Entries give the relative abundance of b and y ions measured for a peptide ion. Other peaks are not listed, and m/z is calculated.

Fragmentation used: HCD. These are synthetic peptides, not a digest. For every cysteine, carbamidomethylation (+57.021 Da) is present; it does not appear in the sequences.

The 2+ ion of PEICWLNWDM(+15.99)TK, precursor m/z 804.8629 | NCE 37
147.11 60 y1
227.10 999 b2
248.16 80 y2
340.19 200 b3
395.20 130 y3
500.22 90 b4
510.22 110 y4
686.30 40 b5
696.30 100 y5
799.38 20 b6
810.35 110 y6
913.42 10 b7
923.43 60 y7
1109.51 40 y8
1269.54 30 y9

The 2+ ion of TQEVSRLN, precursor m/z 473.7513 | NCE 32
133.06 50 y1
230.11 390 b2
359.16 90 b3
402.25 60 y3
489.28 290 y4
588.35 350 y5
701.36 110 b6
717.39 999 y6
845.45 40 y7

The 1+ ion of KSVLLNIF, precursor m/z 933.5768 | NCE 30
216.13 70 b2
315.20 150 b3
428.29 639 b4
541.37 999 b5
655.41 420 b6
768.50 799 b7